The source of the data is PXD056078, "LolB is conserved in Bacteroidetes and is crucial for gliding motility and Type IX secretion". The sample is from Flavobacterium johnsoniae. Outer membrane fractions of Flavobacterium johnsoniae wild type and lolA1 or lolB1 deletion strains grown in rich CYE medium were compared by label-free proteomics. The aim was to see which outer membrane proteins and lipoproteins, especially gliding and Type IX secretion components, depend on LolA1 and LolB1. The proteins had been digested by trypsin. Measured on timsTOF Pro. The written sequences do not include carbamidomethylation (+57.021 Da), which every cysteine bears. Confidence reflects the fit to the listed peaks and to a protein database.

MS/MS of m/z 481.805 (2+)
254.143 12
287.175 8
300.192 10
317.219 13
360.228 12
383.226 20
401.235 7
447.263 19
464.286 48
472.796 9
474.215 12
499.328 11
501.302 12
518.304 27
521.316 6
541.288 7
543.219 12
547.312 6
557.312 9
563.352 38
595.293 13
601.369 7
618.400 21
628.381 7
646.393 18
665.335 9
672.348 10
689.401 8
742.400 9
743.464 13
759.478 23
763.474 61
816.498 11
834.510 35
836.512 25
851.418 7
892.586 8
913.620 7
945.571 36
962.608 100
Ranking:
1) KASIVFIGK (very strong, 99%)
PTMs: none | Elemental formula: C46H79N11O11 | Theoretical neutral mass: 961.5961 Da | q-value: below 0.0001 | Species: Flavobacterium johnsoniae | Precursor neutral mass: 961.595 Da | Residues whose order the peaks leave open: none
Peak identities: 287.175 [b3] | 300.192 [y3-NH3] | 317.219 [y3] | 360.228 [int. IVF] | 383.226 [b4-NH3] | 447.263 [y4-NH3] | 464.286 [y4] | 472.796 [prec-H2O(2+)] | 499.328 [b5] | 563.352 [y5] | 618.400 [a6] | 628.381 [b6-H2O] | 646.393 [b6] | 759.478 [b7] | 763.474 [y7] | 816.498 [b8] | 834.510 [y8] | 962.608 [prec]